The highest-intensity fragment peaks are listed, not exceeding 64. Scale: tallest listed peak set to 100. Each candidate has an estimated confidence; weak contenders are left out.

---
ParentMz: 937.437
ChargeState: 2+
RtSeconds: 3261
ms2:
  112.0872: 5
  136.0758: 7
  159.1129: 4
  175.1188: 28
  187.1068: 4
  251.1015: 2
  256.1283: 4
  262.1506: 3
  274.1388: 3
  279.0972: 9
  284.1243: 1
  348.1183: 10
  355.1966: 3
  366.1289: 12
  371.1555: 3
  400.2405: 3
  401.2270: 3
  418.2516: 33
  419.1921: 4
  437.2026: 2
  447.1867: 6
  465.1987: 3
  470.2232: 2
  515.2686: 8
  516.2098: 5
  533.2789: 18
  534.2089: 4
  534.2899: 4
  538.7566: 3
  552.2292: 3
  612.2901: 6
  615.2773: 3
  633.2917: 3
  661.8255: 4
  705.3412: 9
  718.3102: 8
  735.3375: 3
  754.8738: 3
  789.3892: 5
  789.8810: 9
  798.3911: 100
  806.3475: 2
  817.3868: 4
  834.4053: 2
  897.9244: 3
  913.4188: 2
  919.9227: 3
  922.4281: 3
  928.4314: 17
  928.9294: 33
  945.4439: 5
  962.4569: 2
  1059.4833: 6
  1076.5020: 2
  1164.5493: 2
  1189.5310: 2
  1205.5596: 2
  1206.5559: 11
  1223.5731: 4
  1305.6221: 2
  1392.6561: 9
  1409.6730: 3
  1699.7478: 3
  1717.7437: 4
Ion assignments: immonium R-NH3 (112.0872) | immonium Y (136.0758) | internal-SV-CO (159.1129) | y1 (175.1188) | internal-SV (187.1068) | a2 (251.1015) | internal-SVS-H2O (256.1283) | internal-SVS (274.1388) | b2 (279.0972) | b3-H2O (348.1183) | b3 (366.1289) | y3-H2O (400.2405) | y3-NH3 (401.2270) | y3 (418.2516) | a4 (437.2026) | b4-H2O (447.1867) | b4 (465.1987) | y4-H2O (515.2686) | y4 (533.2789) | y10 2+ (538.7566) | b5 (552.2292) | y11 2+ (612.2901) | b6-H2O (633.2917) | y12 2+ (661.8255) | y13 2+ (705.3412) | y6-NH3 (718.3102) | y6 (735.3375) | y14 2+ (754.8738) | y15-H2O 2+ (789.3892) | y15-NH3 2+ (789.8810) | y15 2+ (798.3911) | y7 (834.4053) | precursor-H2O 2+ (928.4314) | precursor-NH3 2+ (928.9294) | y9-NH3 (945.4439) | y9 (962.4569) | y10-NH3 (1059.4833) | y10 (1076.5020) | y11-H2O (1205.5596) | y11-NH3 (1206.5559) | y11 (1223.5731) | y12-NH3 (1305.6221) | y13-NH3 (1392.6561) | y13 (1409.6730) | b16 (1699.7478)
Rank 1: YDSVSVFNGAVSDDSRR (0.99)
Modifications: none | Elemental formula: C78H120N24O30 | Share of listed intensity explained: 88% | Organism: Homo sapiens | Stretches of unproven order: Y1-D2, G9-A10, S12-D13, S15-R16

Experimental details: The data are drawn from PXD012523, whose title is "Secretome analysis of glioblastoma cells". This sample is of Homo sapiens origin. Sample conditions: strain: LN308 glioblastoma cell line; material: conditioned medium (secretome); medium: serum-free DMEM; extract: ethanol-precipitated proteins, tryptic digest. Enzyme: trypsin. Data were collected with HCD fragmentation on Q Exactive.